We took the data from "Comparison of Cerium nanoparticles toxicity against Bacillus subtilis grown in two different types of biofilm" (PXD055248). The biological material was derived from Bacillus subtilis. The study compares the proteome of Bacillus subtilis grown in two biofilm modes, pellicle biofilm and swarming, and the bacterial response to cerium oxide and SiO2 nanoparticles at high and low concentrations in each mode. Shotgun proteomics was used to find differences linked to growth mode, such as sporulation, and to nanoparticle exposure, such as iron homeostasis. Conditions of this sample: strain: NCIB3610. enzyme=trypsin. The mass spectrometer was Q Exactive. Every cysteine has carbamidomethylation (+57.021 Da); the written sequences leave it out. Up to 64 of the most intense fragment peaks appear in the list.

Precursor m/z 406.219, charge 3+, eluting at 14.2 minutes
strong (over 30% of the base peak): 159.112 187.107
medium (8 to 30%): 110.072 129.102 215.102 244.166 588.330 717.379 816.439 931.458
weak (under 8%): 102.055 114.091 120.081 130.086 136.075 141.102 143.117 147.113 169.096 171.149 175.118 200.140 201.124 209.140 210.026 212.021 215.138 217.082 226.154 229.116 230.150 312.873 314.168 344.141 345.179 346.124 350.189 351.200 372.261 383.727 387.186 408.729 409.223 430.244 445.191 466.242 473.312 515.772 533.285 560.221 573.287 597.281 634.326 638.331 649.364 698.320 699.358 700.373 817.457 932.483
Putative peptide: SVVDVEDTKPK - 99%
Elemental formula: C52H89N13O20
Matched intensity: 79%
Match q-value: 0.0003
From protein: SpoIVD-associated factor A (safA, O32062)
Location: 82-92
Taxon: Bacillus subtilis
Annotated peaks:
ion	m/z
y1	147.113
y2	244.166
y3	372.261
y4	473.312
y5	588.330
y6	717.379
y7	816.439
y7++	408.729
y8	931.458
y8++	466.242
y9++	515.772
b2	187.107
y1-H2O	129.102
y1-NH3	130.086
y2-H2O	226.154
y6-H2O	699.358
y6-H2O++	350.189
b2-H2O	169.096
a2	159.112
int. VE-CO	201.124
int. VD	215.102
int. DT	217.082
int. VE	229.116
int. TK	230.150
int. DTK	345.179
int. EDT	346.124
int. VEDT	445.191
imm E	102.055